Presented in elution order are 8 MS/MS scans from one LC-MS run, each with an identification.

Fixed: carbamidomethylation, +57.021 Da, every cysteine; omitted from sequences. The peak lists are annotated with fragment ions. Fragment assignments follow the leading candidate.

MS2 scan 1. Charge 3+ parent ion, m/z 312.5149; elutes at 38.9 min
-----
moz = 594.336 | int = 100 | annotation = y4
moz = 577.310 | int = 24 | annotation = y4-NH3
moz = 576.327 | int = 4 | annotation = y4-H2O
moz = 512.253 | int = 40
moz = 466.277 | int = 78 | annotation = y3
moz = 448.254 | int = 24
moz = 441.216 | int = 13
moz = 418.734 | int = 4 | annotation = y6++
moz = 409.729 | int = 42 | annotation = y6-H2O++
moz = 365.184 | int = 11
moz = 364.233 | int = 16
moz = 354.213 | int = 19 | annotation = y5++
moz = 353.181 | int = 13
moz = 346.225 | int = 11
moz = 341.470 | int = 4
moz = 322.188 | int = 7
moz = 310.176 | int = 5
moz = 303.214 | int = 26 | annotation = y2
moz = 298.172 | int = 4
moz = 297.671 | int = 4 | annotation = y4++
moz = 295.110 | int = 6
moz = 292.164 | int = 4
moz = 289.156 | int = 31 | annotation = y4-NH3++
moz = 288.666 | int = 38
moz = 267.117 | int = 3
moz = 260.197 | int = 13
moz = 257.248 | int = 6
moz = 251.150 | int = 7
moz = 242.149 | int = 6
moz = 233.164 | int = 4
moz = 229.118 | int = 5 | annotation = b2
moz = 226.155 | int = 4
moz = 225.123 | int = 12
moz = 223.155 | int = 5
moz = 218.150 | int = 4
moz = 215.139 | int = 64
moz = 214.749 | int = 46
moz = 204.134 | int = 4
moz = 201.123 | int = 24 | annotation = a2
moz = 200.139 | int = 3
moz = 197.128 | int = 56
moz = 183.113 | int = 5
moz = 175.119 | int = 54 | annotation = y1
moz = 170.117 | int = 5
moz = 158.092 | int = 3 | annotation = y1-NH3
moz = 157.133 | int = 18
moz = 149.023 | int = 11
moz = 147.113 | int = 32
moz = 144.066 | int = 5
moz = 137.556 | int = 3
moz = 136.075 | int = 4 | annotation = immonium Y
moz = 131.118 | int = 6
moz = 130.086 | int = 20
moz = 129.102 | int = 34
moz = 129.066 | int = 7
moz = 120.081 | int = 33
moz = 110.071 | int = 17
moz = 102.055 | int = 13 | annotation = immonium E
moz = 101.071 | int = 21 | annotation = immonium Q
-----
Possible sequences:
1. VEIQYKR - confident
Calculated mass: 934.5236 Da; Precursor mass error: -0.8 ppm; Matched intensity: 42%

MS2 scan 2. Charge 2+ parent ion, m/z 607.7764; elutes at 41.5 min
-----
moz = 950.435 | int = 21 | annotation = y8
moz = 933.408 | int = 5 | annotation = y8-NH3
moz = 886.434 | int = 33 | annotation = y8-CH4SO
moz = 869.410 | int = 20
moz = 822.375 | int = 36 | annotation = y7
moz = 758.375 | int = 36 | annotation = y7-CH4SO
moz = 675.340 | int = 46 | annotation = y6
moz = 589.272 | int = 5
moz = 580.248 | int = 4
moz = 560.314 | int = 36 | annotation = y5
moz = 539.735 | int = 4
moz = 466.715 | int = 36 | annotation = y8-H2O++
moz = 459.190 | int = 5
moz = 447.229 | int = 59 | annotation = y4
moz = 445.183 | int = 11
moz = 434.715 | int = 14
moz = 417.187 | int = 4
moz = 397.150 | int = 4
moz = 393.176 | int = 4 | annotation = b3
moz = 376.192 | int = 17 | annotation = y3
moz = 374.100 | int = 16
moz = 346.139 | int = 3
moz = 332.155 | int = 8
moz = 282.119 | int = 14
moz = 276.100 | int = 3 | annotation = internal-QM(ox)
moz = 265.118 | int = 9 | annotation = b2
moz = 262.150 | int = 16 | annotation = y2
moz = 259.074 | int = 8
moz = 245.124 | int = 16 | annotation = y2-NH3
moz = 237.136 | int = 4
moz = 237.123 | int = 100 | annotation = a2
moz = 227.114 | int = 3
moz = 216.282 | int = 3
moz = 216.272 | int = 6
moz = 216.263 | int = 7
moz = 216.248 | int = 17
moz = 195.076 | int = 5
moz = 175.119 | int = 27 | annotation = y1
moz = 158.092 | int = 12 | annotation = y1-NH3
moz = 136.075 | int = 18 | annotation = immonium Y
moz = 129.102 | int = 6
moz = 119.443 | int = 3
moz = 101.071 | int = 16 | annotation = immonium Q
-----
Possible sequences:
1. TYQM(ox)DIANSR - confident
Calculated mass: 1213.5397 Da; Precursor mass error: -1.2 ppm; Matched intensity: 76%

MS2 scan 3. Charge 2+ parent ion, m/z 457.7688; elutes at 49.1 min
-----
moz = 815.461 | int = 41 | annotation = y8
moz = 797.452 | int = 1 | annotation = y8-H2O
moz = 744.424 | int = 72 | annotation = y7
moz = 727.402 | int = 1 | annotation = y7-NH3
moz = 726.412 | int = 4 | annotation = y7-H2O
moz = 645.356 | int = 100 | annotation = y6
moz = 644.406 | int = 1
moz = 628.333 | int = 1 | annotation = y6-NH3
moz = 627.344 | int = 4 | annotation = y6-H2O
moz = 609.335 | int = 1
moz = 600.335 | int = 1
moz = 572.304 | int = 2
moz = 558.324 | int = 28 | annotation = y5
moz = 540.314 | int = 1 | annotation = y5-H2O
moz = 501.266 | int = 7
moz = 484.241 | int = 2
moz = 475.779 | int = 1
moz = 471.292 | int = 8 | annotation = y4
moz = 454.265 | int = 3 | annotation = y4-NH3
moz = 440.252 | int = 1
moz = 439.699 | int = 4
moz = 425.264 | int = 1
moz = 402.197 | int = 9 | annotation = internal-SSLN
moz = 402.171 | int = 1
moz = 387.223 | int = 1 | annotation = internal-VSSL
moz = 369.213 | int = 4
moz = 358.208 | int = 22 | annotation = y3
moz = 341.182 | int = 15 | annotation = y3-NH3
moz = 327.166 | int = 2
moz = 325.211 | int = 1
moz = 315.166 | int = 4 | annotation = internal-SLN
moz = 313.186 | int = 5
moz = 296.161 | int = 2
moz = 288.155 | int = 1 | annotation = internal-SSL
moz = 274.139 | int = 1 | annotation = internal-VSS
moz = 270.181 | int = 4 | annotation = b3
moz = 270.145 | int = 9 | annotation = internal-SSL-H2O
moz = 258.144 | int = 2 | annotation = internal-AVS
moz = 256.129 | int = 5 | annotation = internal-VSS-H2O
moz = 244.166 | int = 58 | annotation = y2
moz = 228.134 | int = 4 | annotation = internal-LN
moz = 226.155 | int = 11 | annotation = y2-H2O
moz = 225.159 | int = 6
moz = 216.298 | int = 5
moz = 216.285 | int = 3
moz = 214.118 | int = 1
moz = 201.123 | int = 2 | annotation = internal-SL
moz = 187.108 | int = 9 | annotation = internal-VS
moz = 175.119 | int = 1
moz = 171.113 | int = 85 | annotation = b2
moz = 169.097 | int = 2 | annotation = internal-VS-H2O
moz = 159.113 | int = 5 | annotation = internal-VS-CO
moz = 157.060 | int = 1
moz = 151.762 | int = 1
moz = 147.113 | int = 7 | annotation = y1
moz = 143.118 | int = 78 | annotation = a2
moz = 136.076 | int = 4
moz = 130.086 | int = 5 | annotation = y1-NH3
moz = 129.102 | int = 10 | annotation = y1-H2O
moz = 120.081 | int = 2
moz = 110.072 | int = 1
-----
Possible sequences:
1. VAVSSLNPK - confident
Calculated mass: 913.5233 Da; Precursor mass error: -0.3 ppm; Matched intensity: 91%

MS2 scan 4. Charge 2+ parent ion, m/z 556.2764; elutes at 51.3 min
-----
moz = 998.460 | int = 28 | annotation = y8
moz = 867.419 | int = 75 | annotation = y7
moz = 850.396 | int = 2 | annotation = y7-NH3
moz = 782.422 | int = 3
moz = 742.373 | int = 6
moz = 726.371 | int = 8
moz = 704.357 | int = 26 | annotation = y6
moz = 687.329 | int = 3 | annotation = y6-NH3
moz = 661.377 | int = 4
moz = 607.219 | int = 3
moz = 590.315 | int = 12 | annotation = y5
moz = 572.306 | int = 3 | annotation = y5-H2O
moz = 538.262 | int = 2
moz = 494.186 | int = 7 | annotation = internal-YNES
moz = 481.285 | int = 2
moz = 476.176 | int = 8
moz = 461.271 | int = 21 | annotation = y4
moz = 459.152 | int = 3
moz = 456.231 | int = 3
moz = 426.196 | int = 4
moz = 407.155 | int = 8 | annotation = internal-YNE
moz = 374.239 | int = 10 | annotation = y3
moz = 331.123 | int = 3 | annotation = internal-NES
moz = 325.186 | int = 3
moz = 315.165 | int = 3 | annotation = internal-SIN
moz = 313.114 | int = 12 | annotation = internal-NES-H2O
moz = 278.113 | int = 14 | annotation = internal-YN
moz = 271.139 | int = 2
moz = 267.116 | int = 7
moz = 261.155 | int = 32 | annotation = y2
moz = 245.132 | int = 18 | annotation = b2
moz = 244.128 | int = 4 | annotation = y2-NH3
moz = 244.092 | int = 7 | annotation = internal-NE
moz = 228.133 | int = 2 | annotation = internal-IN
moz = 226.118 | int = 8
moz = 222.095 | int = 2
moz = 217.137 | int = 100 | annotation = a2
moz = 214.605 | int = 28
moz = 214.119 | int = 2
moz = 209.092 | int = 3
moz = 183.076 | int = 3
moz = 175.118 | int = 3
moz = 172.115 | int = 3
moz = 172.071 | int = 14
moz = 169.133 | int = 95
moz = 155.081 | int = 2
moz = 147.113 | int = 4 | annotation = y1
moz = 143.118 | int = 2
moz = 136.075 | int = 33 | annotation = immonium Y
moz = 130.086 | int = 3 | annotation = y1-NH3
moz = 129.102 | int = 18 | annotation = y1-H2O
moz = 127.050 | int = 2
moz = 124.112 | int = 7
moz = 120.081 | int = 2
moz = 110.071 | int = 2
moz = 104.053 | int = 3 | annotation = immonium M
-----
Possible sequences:
1. IMYNESINK - confident
Calculated mass: 1110.5379 Da; Precursor mass error: +0.3 ppm; Matched intensity: 66%

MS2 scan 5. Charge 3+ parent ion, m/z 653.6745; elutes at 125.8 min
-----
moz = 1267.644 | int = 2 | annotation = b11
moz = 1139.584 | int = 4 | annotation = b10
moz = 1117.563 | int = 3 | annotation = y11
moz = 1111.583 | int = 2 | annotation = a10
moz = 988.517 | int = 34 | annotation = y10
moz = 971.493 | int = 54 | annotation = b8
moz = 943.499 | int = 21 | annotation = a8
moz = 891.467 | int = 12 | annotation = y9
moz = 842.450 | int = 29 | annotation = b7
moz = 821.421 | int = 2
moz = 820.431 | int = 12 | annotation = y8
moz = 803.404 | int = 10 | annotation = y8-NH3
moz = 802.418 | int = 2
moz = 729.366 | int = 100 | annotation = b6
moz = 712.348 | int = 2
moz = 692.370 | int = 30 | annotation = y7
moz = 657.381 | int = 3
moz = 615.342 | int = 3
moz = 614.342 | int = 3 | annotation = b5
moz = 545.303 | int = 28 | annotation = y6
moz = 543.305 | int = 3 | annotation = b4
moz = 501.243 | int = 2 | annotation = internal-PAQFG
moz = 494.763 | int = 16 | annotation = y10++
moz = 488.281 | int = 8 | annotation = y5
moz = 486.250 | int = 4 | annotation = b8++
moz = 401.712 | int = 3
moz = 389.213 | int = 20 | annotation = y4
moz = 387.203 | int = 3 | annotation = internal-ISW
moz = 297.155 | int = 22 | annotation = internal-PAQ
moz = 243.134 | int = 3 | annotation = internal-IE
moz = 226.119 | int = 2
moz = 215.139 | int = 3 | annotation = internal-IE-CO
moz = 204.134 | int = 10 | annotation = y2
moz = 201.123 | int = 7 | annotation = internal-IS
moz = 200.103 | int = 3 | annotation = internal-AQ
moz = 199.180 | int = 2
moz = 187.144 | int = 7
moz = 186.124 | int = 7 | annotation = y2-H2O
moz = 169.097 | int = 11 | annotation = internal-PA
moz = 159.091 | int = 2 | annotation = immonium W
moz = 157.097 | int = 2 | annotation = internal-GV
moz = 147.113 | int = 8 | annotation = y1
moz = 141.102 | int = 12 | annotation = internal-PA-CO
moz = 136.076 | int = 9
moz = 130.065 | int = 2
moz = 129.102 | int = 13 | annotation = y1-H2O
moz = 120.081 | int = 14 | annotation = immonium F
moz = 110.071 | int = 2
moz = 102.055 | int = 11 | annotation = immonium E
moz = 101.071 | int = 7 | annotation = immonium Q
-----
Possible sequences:
1. RISWADIEPAQFGVGQGK - confident
Calculated mass: 1958.0010 Da; Precursor mass error: +0.3 ppm; Matched intensity: 93%

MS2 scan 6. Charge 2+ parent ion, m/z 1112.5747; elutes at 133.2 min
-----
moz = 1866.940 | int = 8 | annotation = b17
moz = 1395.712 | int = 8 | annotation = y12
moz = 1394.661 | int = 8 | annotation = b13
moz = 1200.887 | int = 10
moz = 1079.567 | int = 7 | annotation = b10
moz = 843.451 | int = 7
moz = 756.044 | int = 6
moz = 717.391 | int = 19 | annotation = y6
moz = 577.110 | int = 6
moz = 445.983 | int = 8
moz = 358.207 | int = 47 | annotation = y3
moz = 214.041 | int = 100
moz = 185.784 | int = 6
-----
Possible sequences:
1. SAANSVIWHIGEEIPYVPNK - fairly confident
Calculated mass: 2223.1324 Da; Precursor mass error: +1.1 ppm; Matched intensity: 41%

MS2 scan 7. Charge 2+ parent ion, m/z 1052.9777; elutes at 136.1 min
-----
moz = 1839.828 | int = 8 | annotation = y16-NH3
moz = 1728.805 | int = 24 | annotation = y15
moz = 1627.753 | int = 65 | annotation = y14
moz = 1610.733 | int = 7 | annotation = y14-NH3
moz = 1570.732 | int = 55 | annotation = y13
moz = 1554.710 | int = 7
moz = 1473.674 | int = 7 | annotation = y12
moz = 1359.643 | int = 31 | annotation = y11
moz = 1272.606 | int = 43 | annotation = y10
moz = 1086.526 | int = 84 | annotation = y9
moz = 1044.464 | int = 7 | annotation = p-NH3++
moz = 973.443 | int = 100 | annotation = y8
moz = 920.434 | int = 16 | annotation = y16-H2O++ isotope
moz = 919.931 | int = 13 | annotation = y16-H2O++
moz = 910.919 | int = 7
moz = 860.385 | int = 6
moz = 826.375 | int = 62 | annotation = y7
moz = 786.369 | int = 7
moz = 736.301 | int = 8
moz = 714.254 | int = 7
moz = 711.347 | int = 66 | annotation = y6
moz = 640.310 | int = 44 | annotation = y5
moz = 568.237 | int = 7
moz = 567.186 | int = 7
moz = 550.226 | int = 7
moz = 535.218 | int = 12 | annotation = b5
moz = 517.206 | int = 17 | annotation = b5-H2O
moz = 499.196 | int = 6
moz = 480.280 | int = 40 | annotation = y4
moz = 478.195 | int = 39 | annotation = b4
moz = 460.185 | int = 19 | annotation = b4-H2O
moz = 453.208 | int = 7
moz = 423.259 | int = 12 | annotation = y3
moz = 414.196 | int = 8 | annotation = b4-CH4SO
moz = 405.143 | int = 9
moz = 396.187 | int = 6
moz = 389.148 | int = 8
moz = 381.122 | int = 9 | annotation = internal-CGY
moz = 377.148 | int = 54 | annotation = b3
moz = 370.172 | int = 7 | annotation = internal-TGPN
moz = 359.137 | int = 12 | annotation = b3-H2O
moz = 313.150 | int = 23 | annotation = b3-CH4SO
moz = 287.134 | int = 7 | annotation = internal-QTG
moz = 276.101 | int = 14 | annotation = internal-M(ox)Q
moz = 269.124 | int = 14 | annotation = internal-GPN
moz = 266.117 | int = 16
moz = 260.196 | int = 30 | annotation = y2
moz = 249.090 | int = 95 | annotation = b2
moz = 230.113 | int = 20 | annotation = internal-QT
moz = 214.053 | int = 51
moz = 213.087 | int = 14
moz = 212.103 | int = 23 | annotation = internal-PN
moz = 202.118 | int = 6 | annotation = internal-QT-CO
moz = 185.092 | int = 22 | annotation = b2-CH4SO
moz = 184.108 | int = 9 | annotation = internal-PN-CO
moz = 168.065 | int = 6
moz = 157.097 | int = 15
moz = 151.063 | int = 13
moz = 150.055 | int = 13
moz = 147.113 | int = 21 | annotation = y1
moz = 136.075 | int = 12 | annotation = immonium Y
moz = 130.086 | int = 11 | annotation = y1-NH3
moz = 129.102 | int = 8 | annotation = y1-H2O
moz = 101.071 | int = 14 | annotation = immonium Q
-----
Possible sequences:
1. TM(ox)QTGPNSWLFDACGYIK - confident
Calculated mass: 2103.9394 Da; Precursor mass error: +0.7 ppm; Matched intensity: 84%

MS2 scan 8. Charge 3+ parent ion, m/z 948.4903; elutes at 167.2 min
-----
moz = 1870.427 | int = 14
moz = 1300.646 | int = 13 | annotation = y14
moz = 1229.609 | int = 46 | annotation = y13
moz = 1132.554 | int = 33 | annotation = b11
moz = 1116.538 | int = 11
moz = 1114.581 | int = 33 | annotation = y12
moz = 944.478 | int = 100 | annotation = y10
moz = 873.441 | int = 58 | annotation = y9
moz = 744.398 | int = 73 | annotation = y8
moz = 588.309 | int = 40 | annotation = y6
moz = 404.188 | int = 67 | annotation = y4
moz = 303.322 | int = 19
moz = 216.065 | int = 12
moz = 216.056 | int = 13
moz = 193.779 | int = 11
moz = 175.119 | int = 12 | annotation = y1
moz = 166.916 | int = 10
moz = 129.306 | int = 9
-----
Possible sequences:
1. SGGLFNELSNIIALNADGIAEGVAIGGDR - fairly confident
Calculated mass: 2842.4461 Da; Precursor mass error: +1.0 ppm; Matched intensity: 83%

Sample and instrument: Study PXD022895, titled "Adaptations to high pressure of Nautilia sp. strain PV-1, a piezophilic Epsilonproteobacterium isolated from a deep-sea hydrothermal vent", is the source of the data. In terms of species, the sample is from Nautilia sp. PV-1. Sample conditions: strain: PV-1; material: cells; genome: NZ_CP026530. The sample was digested using trypsin. Note that the instrument was Q Exactive HF.